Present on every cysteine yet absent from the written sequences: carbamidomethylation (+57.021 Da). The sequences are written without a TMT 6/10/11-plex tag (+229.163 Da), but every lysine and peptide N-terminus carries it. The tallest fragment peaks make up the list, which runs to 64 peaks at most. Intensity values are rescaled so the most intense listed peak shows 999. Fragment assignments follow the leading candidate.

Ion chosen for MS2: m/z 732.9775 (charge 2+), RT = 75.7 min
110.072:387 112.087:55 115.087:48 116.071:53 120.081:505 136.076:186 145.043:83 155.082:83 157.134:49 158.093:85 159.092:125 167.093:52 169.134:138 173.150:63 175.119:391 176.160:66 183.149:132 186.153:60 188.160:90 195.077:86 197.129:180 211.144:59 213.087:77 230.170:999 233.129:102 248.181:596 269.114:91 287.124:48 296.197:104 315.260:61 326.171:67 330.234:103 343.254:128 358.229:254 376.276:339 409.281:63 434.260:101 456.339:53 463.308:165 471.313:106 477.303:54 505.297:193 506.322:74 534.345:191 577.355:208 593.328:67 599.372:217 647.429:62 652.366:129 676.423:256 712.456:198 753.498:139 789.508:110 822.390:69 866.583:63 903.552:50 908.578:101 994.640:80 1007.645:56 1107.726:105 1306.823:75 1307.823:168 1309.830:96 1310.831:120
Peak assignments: cleaved tag (230.170), y1 (175.119), b1 (358.229), b3 (599.372), b4 (712.456), y7 (753.498), b2 (471.313), y10 (1107.726), int(PVV) (296.197), a1 (330.234), b6 (908.578), y1-NH3 (158.093), y9 (994.640), y8 (866.583), int(LPVV) (409.281), b7 (1007.645), imm(R-NH3) (112.087)
Peptide matches:
- QLQLPVVLVAR, 99%
Modified residues: only the fixed ones
Intensity explained: 33%
Bonds covered: 7 of 10
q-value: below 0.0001
Taxon: Synechococcus elongatus
Precursor neutral mass: 1463.940 Da

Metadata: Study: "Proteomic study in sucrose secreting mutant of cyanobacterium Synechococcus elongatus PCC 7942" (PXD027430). The sample under study is from Synechococcus elongatus PCC 7942 = FACHB-805. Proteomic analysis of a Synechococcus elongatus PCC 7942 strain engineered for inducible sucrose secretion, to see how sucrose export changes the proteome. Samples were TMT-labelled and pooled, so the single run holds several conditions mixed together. Sample details: strain: PCC 7942. Cleaved with trypsin. Instrument | Q Exactive HF.